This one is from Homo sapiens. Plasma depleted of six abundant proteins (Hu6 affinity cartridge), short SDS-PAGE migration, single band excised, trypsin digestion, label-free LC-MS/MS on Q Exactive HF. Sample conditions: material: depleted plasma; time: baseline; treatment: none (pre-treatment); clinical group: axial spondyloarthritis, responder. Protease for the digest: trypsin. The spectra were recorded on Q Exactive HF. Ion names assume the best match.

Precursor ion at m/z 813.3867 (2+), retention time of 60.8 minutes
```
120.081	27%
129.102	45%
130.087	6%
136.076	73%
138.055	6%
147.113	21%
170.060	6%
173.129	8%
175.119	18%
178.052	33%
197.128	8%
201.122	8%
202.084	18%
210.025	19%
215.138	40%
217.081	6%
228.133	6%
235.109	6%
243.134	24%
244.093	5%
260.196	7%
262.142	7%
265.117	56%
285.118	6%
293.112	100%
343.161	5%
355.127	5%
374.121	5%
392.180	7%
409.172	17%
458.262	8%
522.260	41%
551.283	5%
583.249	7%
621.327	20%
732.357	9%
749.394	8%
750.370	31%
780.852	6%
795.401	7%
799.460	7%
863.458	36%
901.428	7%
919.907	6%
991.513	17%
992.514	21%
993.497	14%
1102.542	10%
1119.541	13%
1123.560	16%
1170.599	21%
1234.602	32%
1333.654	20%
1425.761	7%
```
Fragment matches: 147.113: y(1), 262.142: y(2), 409.172: y(3), 522.260: y(4), 621.327: y(5), 750.370: y(6), 863.458: y(7), 991.513: y(8), 1234.602: y(10), 1333.654: y(11), 293.112: b(2), 392.180: b(3), 129.102: y(1)-18, 130.087: y(1)-17, 458.262: y(4)-64, 732.357: y(6)-18, 799.460: y(7)-64, 1102.542: y(9)-17, 551.283: y(9)-18(2+), 1170.599: y(10)-64, 265.117: a(2), 215.138: int(IQ[Deamidated]-28), 243.134: int(IQ[Deamidated]), 244.093: int(DQ), 343.161: int(VDQ), 136.076: Imm-Y, 992.514: y(8)+i
What it could be:
#1 YEVDQQIQ[Deamidated]VLM[Oxidation]DK (firm)
Modifications: deamidation on Q8 and oxidation on M11
Chemical formula: C70H112N16O26S
Theoretical neutral mass: 1624.7654 Da
Backbone bonds with an ion: 10 of 12
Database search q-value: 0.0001
Observed mass: 1624.759 Da
Order taken from the database: Y1-E2, D4-Q5